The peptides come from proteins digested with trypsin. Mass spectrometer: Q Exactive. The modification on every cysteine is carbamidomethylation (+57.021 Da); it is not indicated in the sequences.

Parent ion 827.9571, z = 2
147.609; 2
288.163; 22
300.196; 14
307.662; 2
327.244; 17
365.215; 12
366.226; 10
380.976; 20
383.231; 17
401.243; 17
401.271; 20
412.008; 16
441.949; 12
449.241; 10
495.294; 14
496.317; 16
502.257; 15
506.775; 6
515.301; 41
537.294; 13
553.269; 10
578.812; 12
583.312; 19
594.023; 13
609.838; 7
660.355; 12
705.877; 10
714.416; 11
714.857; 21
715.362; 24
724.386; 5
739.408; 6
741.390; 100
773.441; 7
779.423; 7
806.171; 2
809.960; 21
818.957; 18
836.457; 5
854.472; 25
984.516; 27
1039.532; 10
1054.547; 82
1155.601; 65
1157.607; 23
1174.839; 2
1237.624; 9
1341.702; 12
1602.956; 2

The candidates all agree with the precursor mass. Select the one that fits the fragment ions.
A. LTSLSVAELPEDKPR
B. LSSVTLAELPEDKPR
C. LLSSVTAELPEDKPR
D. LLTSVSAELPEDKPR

C fits best. Per candidate, the matched b and y ions number 4 for A, 4 for B, 8 for C and 5 for D.

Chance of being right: 99%
Ion assignments: 383.23 b4-H2O, 401.24 b4, 515.30 y4, 705.88 y13-H2O 2+, 714.86 y13 2+, 715.36 y13 2+ isotope, 741.39 y6, 818.96 p-H2O 2+, 836.46 y7-H2O, 854.47 y7, 1054.55 y9, 1155.60 y10, 1237.62 b12-H2O, 1341.70 y12